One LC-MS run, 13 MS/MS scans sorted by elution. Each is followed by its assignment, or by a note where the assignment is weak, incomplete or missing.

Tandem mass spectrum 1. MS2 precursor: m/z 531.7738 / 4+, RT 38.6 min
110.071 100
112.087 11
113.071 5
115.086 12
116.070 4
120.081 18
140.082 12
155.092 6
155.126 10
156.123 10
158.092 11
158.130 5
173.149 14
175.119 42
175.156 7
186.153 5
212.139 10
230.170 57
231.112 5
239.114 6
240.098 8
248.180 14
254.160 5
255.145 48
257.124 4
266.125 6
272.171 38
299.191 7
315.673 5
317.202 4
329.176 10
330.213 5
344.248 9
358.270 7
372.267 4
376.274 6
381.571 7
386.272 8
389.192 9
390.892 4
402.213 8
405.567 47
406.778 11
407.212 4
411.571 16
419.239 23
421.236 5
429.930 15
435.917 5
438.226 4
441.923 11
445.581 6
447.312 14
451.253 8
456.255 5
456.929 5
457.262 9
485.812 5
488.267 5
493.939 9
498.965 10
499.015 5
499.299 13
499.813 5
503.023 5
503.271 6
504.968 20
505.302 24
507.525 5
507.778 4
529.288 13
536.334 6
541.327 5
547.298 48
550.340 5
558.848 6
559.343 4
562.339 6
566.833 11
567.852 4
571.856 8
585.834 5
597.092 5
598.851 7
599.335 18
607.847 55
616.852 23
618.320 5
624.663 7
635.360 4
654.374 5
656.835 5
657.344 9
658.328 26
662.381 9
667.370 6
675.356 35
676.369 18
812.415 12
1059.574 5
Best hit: [+229.1629]-RK[+229.1629]S[+79.9663]GETDHQQFPR, probability 90% or [+229.1629]-RK[+229.1629]SGET[+79.9663]DHQQFPR, probability 5%
Same sequence; the site is what is uncertain.
Modifications: a TMT 6/10/11-plex tag on the N-terminus, a TMT 6/10/11-plex tag on K2 and phosphorylation on S3; Elemental formula: C82[13C]8H145N26[15N]2O29P; Precursor mass error: -0.8 ppm
Peak assignments (first sequence):
110.071 immonium H
112.087 immonium R-NH3
120.081 immonium F
158.092 y1-NH3
175.119 y1
230.170 intact tag
254.160 y2-H2O
255.145 y2-NH3
257.124 internal QQ
266.125 internal HQ
272.171 y2
372.267 b2 2+
386.272 b1
402.213 y3-NH3
406.778 b3-H3PO4 2+
419.239 y3
438.226 b7 3+
499.813 b5-H3PO4 2+
529.288 y4-H2O
547.298 y4
607.847 b7-H3PO4 2+
656.835 b7 2+
658.328 y5-NH3
675.356 y5
812.415 y6

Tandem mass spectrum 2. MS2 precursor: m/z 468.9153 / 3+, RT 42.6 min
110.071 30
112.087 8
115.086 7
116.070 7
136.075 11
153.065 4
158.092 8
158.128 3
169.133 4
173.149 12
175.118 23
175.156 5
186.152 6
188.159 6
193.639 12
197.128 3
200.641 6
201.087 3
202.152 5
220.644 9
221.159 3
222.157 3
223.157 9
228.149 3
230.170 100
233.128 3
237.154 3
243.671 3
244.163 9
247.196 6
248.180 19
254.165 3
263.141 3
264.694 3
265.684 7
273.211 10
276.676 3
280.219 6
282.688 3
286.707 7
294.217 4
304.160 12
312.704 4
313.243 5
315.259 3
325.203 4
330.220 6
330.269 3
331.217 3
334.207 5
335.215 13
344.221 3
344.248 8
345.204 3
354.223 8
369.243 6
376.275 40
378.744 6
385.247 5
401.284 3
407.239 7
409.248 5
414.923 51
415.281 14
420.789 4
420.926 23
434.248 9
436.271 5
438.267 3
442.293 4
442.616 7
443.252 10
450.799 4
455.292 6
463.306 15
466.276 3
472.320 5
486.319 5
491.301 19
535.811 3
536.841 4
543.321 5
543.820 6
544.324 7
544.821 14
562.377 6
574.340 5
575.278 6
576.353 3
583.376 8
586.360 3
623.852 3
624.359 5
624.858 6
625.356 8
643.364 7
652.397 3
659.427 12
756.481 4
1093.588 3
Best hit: [+229.1629]-RTLS[+79.9663]M[+15.9949]DK[+229.1629], probability 90%
Modifications: a TMT 6/10/11-plex tag on the N-terminus, phosphorylation on S4, oxidation on M5 and a TMT 6/10/11-plex tag on K7; Elemental formula: C50[13C]8H104N13[15N]2O20PS; Precursor mass error: -0.6 ppm
Peak assignments:
112.087 immonium R-NH3
193.639 b1 2+
230.170 intact tag
244.163 b2 2+
335.215 b4-H3PO4 2+
376.275 y1
491.301 y2
574.340 y3-CH4SO
583.376 b3-NH3

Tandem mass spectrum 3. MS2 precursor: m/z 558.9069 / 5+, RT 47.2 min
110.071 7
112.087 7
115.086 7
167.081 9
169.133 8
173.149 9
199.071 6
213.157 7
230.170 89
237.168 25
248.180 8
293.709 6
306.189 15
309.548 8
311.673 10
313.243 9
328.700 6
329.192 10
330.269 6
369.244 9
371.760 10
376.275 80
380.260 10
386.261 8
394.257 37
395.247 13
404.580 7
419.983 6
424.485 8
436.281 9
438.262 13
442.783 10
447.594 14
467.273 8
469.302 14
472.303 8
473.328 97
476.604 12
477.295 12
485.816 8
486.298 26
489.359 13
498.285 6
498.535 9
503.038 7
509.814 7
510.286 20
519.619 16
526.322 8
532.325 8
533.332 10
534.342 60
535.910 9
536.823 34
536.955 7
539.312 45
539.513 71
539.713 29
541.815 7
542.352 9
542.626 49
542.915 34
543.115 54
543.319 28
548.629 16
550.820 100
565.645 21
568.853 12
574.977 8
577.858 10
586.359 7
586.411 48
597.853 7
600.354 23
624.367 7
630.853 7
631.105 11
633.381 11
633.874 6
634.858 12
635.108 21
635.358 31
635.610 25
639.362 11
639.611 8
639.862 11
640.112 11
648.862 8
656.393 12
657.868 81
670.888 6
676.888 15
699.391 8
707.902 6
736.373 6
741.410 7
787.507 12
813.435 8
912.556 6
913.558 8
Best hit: [+229.1629]-RPNK[+229.1629]QEESES[+79.9663]PVERPLK[+229.1629], probability 85% or [+229.1629]-RPNK[+229.1629]QEES[+79.9663]ESPVERPLK[+229.1629], probability 10%
Same sequence; the site is what is uncertain.
Modifications: a TMT 6/10/11-plex tag on the N-terminus, a TMT 6/10/11-plex tag on K4, phosphorylation on S10 and a TMT 6/10/11-plex tag on K17; Elemental formula: C109[13C]12H204N30[15N]3O39P; Precursor mass error: -2.3 ppm
Peak assignments (first sequence):
112.087 immonium R-NH3
230.170 intact tag
293.709 y3 2+
371.760 y4 2+
376.275 y1
404.580 b6 3+
436.281 y5 2+
447.594 b7 3+
469.302 b4-NH3 2+
476.604 b8 3+
485.816 y6 2+
489.359 y2
519.619 b9 3+
533.332 b5-NH3 2+
534.342 y7 2+
539.312 p-H3PO4 5+
539.513 p-H3PO4 5+ 13C
539.713 p-H3PO4 5+ 13C2
568.853 y8-H3PO4 2+
586.411 y3
597.853 b6-NH3 2+
670.888 b7 2+
676.888 y10-H3PO4 2+
741.410 y11-H3PO4 2+
813.435 b10-H3PO4 2+

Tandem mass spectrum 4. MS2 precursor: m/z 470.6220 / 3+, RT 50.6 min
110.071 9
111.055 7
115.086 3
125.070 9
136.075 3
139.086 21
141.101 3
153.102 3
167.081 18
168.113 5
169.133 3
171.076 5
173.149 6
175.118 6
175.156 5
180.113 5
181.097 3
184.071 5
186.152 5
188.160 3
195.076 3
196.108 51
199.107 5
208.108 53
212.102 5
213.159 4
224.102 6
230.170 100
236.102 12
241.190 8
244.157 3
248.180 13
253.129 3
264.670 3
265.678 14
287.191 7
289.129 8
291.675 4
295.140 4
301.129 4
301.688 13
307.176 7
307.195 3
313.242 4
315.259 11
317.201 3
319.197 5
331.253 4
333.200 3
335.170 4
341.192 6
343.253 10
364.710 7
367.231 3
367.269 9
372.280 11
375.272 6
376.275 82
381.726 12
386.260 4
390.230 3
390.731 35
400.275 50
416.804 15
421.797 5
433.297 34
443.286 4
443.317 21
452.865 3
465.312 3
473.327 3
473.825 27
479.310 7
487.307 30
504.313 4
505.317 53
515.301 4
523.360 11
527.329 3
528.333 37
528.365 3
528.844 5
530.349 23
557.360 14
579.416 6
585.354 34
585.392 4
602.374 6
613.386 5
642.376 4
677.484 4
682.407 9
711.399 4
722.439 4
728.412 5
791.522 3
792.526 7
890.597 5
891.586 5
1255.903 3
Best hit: [+229.1629]-GLAGPPASPGK[+229.1629], probability 99%
Modifications: a TMT 6/10/11-plex tag on the N-terminus and a TMT 6/10/11-plex tag on K11; Elemental formula: C58[13C]8H110N14[15N]2O17; Precursor mass error: -0.2 ppm
Peak assignments:
230.170 intact tag
265.678 y3 2+
287.191 b1
372.280 a2
376.275 y1
400.275 b2
433.297 y2
443.317 a3
528.333 b4
530.349 y3
722.439 b6

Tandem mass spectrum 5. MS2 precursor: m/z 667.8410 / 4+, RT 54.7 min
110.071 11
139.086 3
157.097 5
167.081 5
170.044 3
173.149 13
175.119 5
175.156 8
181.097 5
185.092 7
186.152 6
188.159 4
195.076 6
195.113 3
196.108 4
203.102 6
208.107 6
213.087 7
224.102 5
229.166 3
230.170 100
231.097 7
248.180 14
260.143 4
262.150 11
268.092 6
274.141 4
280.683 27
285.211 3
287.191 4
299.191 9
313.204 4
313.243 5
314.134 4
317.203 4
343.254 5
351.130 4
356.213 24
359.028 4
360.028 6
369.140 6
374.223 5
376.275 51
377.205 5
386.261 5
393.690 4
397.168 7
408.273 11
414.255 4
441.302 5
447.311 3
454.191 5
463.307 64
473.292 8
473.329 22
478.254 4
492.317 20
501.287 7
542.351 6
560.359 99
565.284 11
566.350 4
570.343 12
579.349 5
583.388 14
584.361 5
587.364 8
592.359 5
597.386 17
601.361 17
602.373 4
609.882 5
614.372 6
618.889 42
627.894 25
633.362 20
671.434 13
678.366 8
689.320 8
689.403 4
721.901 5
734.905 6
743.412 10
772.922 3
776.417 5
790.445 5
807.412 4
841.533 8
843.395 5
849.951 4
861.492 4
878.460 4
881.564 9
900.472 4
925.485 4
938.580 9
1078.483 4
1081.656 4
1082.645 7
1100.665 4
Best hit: [+229.1629]-M[+15.9949]TSLETK[+229.1629]TS[+79.9663]DTETEPSK[+229.1629], probability 40% or [+229.1629]-M[+15.9949]TSLETK[+229.1629]TSDT[+79.9663]ETEPSK[+229.1629], probability 25% or [+229.1629]-M[+15.9949]TSLETK[+229.1629]T[+79.9663]SDTETEPSK[+229.1629], probability 20%
Same sequence; the site is what is uncertain.
Peak assignments (first sequence):
230.170 intact tag
280.683 y3 2+
314.134 internal EPS
376.275 y1
377.205 b1
414.255 b2-CH4SO
463.307 y2
478.254 b2
501.287 b3-CH4SO
542.351 y3-H2O
560.359 y3
565.284 b3
614.372 b4-CH4SO
633.362 b7 2+
678.366 b4
689.403 y4
743.412 b5-CH4SO
790.445 y5
807.412 b5

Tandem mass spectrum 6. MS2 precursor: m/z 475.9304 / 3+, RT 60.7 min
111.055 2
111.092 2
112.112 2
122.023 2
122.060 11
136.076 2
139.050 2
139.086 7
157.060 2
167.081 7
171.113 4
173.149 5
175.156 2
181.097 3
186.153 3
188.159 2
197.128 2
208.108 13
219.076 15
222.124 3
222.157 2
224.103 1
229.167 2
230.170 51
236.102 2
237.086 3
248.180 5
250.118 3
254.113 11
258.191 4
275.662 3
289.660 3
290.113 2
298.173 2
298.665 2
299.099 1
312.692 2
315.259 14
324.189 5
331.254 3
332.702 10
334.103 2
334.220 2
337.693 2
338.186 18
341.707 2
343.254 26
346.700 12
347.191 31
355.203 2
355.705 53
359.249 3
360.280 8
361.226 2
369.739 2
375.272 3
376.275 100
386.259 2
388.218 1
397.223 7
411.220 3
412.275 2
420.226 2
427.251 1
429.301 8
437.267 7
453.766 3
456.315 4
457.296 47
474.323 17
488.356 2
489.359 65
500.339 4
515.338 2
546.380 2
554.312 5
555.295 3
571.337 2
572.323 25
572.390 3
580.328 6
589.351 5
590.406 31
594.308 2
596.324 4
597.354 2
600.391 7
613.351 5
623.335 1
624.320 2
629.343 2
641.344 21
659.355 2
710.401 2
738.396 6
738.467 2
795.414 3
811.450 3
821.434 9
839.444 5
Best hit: [+229.1629]-LNDS[+79.9663]PTLK[+229.1629], probability 98%
Modifications: a TMT 6/10/11-plex tag on the N-terminus, phosphorylation on S4 and a TMT 6/10/11-plex tag on K8; Elemental formula: C54[13C]8H107N12[15N]2O21P; Precursor mass error: +0.8 ppm
Peak assignments:
230.170 intact tag
315.259 a1
343.254 b1
359.249 y1-NH3
376.275 y1
429.301 a2
457.296 b2
489.359 y2
554.312 b3-H2O
555.295 b3-NH3
572.323 b3
572.390 y3-H2O
590.406 y3
641.344 b4-H3PO4
738.396 b5-H3PO4
839.444 b6-H3PO4

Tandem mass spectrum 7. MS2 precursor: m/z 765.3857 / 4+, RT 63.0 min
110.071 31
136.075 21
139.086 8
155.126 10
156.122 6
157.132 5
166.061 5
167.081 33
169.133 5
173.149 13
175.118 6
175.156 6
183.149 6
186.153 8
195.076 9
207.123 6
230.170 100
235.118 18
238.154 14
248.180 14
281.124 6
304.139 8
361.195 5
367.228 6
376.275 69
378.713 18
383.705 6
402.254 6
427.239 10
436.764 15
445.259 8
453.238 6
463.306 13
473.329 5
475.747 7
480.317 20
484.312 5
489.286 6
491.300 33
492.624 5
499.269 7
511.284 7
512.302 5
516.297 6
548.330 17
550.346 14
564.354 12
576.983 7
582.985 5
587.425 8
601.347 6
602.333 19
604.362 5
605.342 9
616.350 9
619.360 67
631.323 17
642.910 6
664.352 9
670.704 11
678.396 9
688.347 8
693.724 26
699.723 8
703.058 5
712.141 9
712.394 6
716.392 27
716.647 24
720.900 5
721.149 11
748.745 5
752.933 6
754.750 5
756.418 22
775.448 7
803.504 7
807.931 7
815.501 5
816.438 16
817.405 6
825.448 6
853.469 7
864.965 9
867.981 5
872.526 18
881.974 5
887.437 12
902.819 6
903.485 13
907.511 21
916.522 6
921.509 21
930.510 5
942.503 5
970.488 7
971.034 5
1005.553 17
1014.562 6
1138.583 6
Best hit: [+229.1629]-K[+229.1629]SES[+79.9663]PFRETEPLVS[+79.9663]PHQDK[+229.1629], probability 98%
Modifications: a TMT 6/10/11-plex tag on the N-terminus, a TMT 6/10/11-plex tag on K1, phosphorylation on S4, phosphorylation on S14 and a TMT 6/10/11-plex tag on K19; Elemental formula: C120[13C]12H213N30[15N]3O45P2; Precursor mass error: -1.5 ppm
Peak assignments:
110.071 immonium H
230.170 intact tag
376.275 y1
378.713 y4 2+
402.254 b3 2+
427.239 y5 2+
436.764 b4-H3PO4 2+
491.300 y2
511.284 y7-H3PO4 2+
587.425 b1
601.347 y3-H2O
602.333 y3-NH3
616.350 y9-H3PO4 2+
619.360 y3
756.418 y4
803.504 b3
816.438 b10-H3PO4 2+
853.469 y5
864.965 b11-H3PO4 2+
872.526 b4-H3PO4
921.509 b12-H3PO4 2+
971.034 b13-H3PO4 2+

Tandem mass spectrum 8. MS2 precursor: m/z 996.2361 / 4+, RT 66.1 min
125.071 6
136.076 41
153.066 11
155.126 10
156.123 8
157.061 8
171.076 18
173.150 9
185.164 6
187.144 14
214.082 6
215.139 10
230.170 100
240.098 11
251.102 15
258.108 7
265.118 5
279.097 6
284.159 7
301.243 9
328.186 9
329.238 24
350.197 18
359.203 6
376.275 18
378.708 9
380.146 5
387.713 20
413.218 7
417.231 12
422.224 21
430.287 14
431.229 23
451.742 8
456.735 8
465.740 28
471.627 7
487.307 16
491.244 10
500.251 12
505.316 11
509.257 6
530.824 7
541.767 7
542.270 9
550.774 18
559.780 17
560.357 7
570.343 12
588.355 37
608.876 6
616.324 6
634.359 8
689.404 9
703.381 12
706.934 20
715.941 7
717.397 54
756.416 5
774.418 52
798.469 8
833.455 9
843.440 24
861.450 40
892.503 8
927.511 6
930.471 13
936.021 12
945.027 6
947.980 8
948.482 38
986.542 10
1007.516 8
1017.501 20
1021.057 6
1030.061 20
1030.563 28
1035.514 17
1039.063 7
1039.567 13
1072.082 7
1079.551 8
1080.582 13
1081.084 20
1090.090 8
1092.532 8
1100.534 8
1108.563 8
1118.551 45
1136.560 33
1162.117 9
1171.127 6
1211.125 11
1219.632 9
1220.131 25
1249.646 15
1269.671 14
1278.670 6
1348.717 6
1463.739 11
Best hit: [+229.1629]-VTGTEGSSSTLVDY[+79.9663]TSTSSTGGSPVRK[+229.1629]S[+79.9663]EEK[+229.1629], probability 30% or [+229.1629]-VTGTEGSSSTLVDYT[+79.9663]STSSTGGSPVRK[+229.1629]S[+79.9663]EEK[+229.1629], probability 25% or [+229.1629]-VTGTEGSSSTLVDYTST[+79.9663]SSTGGSPVRK[+229.1629]S[+79.9663]EEK[+229.1629], probability 5% or [+229.1629]-VTGTEGSSSTLVDYTS[+79.9663]TSSTGGSPVRK[+229.1629]S[+79.9663]EEK[+229.1629], probability 5%
Same sequence; the site is what is uncertain.
Peak assignments (first sequence):
136.076 immonium Y
187.144 internal TL-CO
215.139 internal TL
230.170 intact tag
284.159 internal SPV
301.243 a1
328.186 internal LVD
329.238 b1
376.275 y1
430.287 b2
487.307 b3
505.316 y2
530.824 y5-H3PO4 2+
560.357 a4
570.343 b4-H2O
588.355 b4
608.876 y6-H3PO4 2+
634.359 y3
689.404 a5
703.381 y4-H3PO4
706.934 y8-H3PO4 2+
717.397 b5
774.418 b6
833.455 a7
843.440 b7-H2O
861.450 b7
930.471 b8-H2O
945.027 y14-H3PO4 2+
948.482 b8
1007.516 a9
1017.501 b9-H2O
1035.514 b9
1039.063 y16-H3PO4 2+
1039.567 y16-H3PO4 2+ 13C
1079.551 y16-NH3 2+
1108.563 a10
1118.551 b10-H2O
1136.560 b10
1249.646 b11
1348.717 b12
1463.739 b13

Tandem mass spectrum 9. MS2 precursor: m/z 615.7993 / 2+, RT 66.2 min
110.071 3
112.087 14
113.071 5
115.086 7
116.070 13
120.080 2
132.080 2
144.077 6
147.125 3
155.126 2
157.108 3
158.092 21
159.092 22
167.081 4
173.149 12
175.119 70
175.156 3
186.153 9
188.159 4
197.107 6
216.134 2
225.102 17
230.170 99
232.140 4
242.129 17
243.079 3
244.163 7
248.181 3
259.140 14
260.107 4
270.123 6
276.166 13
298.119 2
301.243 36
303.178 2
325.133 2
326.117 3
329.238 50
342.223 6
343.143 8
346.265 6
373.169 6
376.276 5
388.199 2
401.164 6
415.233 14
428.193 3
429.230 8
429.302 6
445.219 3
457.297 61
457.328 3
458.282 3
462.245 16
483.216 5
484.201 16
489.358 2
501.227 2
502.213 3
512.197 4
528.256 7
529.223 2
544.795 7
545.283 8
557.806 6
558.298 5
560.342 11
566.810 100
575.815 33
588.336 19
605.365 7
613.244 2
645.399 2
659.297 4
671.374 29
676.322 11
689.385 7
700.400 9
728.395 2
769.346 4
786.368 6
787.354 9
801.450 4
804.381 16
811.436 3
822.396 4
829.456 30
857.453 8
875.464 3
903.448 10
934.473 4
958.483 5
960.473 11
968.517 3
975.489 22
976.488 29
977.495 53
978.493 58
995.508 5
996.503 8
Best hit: [+229.1629]-VQMT[+79.9663]WTR, probability 99%
Modifications: a TMT 6/10/11-plex tag on the N-terminus and phosphorylation on T4; Elemental formula: C48[13C]4H85N13[15N]O16PS; Precursor mass error: +0.8 ppm
Peak assignments:
112.087 immonium R-NH3
157.108 y1-H2O
158.092 y1-NH3
159.092 immonium W
175.119 y1
230.170 intact tag
259.140 y2-NH3
260.107 internal QM
276.166 y2
301.243 a1
329.238 b1
429.302 a2
445.219 y3-NH3
457.297 b2
462.245 y3
545.283 y4-H3PO4
560.342 a3
566.810 p-H3PO4 2+
588.336 b3
671.374 b4-H3PO4
676.322 y5-H3PO4
769.346 b4
804.381 y6-H3PO4
857.453 b5-H3PO4

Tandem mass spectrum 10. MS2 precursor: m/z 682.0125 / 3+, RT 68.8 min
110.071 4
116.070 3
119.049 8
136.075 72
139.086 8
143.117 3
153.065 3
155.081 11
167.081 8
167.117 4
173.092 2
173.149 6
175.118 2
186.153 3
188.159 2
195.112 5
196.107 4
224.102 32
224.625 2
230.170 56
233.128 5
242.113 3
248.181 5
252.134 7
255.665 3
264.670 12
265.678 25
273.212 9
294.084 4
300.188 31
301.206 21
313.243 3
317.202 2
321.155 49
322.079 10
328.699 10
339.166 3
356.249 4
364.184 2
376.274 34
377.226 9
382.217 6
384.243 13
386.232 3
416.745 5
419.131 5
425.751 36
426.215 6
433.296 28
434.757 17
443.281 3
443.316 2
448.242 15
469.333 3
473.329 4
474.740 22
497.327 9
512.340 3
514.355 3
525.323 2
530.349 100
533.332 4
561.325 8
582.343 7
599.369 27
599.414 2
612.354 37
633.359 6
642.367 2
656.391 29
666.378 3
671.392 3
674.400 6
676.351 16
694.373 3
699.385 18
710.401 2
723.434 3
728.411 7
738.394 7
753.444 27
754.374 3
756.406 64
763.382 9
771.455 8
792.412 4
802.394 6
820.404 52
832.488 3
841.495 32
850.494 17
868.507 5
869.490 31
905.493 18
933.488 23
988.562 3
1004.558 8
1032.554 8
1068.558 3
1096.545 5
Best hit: [+229.1629]-AM[+15.9949]LDSGIYPPGS[+79.9663]PGK[+229.1629], probability 99%
Modifications: a TMT 6/10/11-plex tag on the N-terminus, oxidation on M2, phosphorylation on S12 and a TMT 6/10/11-plex tag on K15; Elemental formula: C82[13C]8H145N18[15N]2O29PS; Precursor mass error: +0.1 ppm
Peak assignments:
136.075 immonium Y
155.081 internal PG
167.117 internal PP-CO
195.112 internal PP
230.170 intact tag
252.134 internal PPG
265.678 y3 2+
273.212 a1
300.188 y4-H3PO4 2+
301.206 b1
322.079 internal PGS[+79.9663]
328.699 y5-H3PO4 2+
376.274 y1
377.226 y6-H3PO4 2+
384.243 b2-CH4SO
419.131 internal PPGS[+79.9663]
425.751 y7-H3PO4 2+
426.215 y6 2+
433.296 y2
448.242 b2
474.740 y7 2+
497.327 b3-CH4SO
512.340 y3-H2O
530.349 y3
533.332 a3
561.325 b3
599.369 y4-H3PO4
612.354 b4-CH4SO
656.391 y5-H3PO4
676.351 b4
699.385 b5-CH4SO
753.444 y6-H3PO4
754.374 y5
756.406 b6-CH4SO
763.382 b5
792.412 a6
802.394 b6-H2O
820.404 b6
850.494 y7-H3PO4
869.490 b7-CH4SO
905.493 a7
933.488 b7
1032.554 b8-CH4SO
1068.558 a8
1096.545 b8

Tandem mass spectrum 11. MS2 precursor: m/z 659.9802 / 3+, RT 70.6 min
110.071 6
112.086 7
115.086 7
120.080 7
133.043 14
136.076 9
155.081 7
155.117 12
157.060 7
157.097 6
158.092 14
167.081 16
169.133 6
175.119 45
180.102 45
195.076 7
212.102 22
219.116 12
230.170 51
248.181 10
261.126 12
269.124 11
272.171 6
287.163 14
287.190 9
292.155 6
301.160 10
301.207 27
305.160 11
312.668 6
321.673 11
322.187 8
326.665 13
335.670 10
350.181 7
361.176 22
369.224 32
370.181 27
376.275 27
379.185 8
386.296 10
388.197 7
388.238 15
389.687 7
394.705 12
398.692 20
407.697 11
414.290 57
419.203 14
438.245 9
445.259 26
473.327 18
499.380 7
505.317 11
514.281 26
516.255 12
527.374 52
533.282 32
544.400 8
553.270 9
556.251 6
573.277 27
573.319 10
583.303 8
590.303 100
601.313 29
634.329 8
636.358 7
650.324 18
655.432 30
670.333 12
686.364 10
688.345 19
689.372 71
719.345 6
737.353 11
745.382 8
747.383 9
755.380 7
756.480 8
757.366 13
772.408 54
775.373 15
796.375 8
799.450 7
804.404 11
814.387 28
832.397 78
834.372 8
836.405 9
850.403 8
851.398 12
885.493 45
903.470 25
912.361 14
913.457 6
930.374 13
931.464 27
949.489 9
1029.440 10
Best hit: [+229.1629]-GTGS[+79.9663]SSSGVLM[+15.9949]VGPNFR, probability 70% or [+229.1629]-GTGSS[+79.9663]SSGVLM[+15.9949]VGPNFR, probability 25%
Same sequence; the site is what is uncertain.
Peak assignments (first sequence):
112.086 immonium R-NH3
120.080 immonium F
158.092 y1-NH3
175.119 y1
230.170 intact tag
269.124 internal GPN
287.190 b1
305.160 y2-NH3
322.187 y2
388.238 b2
419.203 y3-NH3
445.259 b3
514.281 b4-H3PO4
516.255 y4-NH3
533.282 y4
573.277 y5-NH3
590.303 y5
601.313 b5-H3PO4
688.345 b6-H3PO4
689.372 y6
772.408 y7-CH4SO
775.373 b7-H3PO4
832.397 b8-H3PO4
836.405 y7
885.493 y8-CH4SO
912.361 b8-H2O
930.374 b8
931.464 b9-H3PO4
949.489 y8
1029.440 b9

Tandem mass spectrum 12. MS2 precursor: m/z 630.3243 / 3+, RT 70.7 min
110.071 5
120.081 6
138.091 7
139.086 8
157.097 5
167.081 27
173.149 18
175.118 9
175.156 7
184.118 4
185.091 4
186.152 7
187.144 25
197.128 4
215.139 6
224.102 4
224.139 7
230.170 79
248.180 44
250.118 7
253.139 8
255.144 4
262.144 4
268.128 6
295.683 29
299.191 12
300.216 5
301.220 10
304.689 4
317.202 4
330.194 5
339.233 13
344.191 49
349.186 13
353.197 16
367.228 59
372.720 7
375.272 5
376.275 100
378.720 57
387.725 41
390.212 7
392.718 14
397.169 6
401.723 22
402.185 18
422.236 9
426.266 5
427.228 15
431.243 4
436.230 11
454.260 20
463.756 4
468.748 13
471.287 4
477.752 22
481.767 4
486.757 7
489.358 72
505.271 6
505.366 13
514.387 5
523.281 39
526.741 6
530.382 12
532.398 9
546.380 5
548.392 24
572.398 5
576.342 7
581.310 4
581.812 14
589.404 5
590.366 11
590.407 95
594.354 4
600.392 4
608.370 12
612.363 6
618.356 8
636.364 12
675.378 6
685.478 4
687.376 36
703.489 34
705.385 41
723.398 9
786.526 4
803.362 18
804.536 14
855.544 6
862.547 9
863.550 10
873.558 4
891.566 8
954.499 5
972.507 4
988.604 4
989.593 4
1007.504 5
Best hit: [+229.1629]-HSS[+79.9663]IS[+79.9663]PSTLTLK[+229.1629], probability 98%
Modifications: a TMT 6/10/11-plex tag on the N-terminus, phosphorylation on S3, phosphorylation on S5 and a TMT 6/10/11-plex tag on K12; Elemental formula: C71[13C]8H137N17[15N]2O29P2; Precursor mass error: -0.2 ppm
Peak assignments:
110.071 immonium H
184.118 b1 2+
230.170 intact tag
262.144 b3-H3PO4 2+
339.233 a1
367.228 b1
376.275 y1
402.185 b5-H3PO4 2+
426.266 a2
454.260 b2
489.358 y2
523.281 b3-H3PO4
572.398 y3-H2O
590.407 y3
636.364 b4-H3PO4
685.478 y4-H2O
703.489 y4
786.526 y5-H2O
803.362 b5-H3PO4
804.536 y5
873.558 y6-H2O
891.566 y6

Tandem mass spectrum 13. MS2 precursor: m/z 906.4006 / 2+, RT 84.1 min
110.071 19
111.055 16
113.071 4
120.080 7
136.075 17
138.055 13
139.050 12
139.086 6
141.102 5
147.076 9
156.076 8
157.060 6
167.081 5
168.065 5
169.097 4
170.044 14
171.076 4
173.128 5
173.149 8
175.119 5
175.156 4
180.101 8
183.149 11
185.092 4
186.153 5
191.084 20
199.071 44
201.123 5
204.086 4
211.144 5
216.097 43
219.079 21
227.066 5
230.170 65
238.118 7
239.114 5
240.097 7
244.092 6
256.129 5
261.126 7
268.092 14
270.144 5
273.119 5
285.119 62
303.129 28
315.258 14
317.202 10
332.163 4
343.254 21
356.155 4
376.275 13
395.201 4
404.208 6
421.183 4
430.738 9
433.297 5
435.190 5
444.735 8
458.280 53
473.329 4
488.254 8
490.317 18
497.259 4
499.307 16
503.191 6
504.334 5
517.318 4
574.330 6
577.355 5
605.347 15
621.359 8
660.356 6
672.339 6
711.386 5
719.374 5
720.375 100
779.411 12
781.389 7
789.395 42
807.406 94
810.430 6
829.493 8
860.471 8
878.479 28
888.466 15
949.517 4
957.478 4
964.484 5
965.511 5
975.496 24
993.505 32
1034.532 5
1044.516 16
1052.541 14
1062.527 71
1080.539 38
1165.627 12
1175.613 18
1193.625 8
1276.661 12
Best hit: [+229.1629]-IDFDSVSSIM[+15.9949]ASS[+79.9663]Q, probability 90% or [+229.1629]-IDFDSVSSIM[+15.9949]AS[+79.9663]SQ, probability 10%
Same sequence; the site is what is uncertain.
Modifications: a TMT 6/10/11-plex tag on the N-terminus, oxidation on M10 and phosphorylation on S13; Elemental formula: C70[13C]4H120N16[15N]O31PS; Precursor mass error: -1.8 ppm
Peak assignments (first sequence):
120.080 immonium F
147.076 y1
173.128 internal SI-CO
191.084 internal M[+15.9949]A-CO
201.123 internal SI
216.097 y2-H3PO4
219.079 internal M[+15.9949]A
230.170 intact tag
261.126 internal IM[+15.9949]
303.129 y3-H3PO4
315.258 a1
332.163 internal IM[+15.9949]A
343.254 b1
435.190 internal SSIM[+15.9949]
458.280 b2
577.355 a3
605.347 b3
720.375 b4
779.411 a5
789.395 b5-H2O
807.406 b5
888.466 b6-H2O
965.511 a7
975.496 b7-H2O
993.505 b7
1052.541 a8
1062.527 b8-H2O
1080.539 b8
1165.627 a9
1175.613 b9-H2O
1193.625 b9
1276.661 b10-CH4SO

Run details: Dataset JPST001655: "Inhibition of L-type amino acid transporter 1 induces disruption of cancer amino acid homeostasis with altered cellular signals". Sampled organism(s): Homo sapiens. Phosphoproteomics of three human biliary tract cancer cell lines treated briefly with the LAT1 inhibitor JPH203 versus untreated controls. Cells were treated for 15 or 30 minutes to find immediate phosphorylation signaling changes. Tryptic phosphopeptides enriched by Fe(III)-IMAC, TMT 10-plex labeled, mixed, high pH C18 fractionated; nano LC-MS/MS on Q Exactive, MS2-based TMT quantitation. Recorded for this sample: material: biliary tract cancer cells; strain: KKU-100; time: 15 min; extract: Fe(III)-IMAC phosphopeptide enrichment. Enzymatic digestion was performed using trypsin. Instrument: Q Exactive.